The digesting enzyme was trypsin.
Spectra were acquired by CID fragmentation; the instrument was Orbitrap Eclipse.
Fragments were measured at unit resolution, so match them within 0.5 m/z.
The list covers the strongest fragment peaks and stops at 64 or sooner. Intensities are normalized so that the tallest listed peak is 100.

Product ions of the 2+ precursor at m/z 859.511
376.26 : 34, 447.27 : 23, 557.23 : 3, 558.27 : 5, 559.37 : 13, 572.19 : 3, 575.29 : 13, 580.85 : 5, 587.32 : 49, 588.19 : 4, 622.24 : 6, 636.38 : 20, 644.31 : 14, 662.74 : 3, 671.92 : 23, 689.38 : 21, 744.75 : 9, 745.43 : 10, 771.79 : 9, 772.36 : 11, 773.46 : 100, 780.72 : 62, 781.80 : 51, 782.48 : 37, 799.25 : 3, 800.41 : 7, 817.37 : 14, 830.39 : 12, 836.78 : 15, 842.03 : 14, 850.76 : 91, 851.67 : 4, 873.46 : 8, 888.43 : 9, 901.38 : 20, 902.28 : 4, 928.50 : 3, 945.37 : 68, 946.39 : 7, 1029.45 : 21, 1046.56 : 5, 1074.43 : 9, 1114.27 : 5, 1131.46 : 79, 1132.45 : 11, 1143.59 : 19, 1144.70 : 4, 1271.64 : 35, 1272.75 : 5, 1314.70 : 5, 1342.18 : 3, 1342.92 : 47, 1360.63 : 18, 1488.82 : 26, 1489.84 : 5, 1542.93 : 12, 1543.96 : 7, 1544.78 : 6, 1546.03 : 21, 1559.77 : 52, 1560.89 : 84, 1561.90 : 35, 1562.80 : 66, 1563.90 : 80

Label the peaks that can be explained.
ion	m/z
y1	376.26
y2	447.27
y3-NH3	558.27
a1	559.37
y3	575.29
b1	587.32
b1 M+1	588.19
b8^2	636.38
b2	644.31
b9^2	671.92
y4	689.38
a3	745.43
b3	773.46
y5-NH3	800.41
y5	817.37
b4	830.39
precursor-H2O^2	850.76
a5	873.46
y6	888.43
b5	901.38
b5 M+1	902.28
y7-NH3	928.50
y7	945.37
y7 M+1	946.39
b6	1029.45
y8	1074.43
y9	1131.46
y9 M+1	1132.45
b7	1143.59
b7 M+1	1144.70
b8	1271.64
b8 M+1	1272.75
a9	1314.70

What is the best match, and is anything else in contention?
[+229.1629]-K[+229.1629]GEGAQNQAK[+229.1629] (0.99)

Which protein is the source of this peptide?
Ribosome-binding protein 1 (Rrbp1, Q99PL5), residues 220 to 229.

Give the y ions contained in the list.
y1, y2, y3, y4, y5, y6, y7, y8 and y9.

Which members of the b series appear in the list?
b1, b2, b3, b4, b5, b6, b7, b8 and b9.